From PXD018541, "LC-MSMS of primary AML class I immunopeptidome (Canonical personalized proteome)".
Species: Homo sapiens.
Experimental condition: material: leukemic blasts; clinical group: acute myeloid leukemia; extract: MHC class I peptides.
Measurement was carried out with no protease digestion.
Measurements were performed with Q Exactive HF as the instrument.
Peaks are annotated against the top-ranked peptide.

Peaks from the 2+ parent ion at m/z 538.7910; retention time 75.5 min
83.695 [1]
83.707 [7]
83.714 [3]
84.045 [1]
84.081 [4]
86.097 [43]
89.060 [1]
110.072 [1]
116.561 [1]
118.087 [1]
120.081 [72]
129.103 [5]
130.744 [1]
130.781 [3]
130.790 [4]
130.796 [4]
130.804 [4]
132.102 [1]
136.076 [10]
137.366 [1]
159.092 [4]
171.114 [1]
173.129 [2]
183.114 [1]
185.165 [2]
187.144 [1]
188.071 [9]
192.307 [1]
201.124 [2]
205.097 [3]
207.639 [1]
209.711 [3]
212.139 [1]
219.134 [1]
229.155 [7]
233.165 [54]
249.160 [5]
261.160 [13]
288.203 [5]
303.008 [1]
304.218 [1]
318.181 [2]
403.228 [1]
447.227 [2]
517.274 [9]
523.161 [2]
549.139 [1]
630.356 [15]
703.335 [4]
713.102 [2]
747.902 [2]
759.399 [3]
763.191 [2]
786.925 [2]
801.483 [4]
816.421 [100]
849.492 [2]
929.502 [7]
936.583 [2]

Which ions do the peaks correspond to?
m/z 132.10: y1
m/z 288.20: y2
m/z 403.23: y3
m/z 517.27: y4
m/z 630.36: y5
m/z 759.40: y6
m/z 816.42: y7
m/z 929.50: y8
m/z 261.16: b2
m/z 318.18: b3
m/z 447.23: b4
m/z 233.17: a2
m/z 171.11: internal LG
m/z 84.05: Imm-E-H2O
m/z 86.10: Imm-L/I
m/z 120.08: Imm-F

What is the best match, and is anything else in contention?
FLGEINDRL
ID confidence: 99%

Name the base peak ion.
The signal at m/z 816.421 is annotated y7: the last 7 residues (GEINDRL), charge 1+.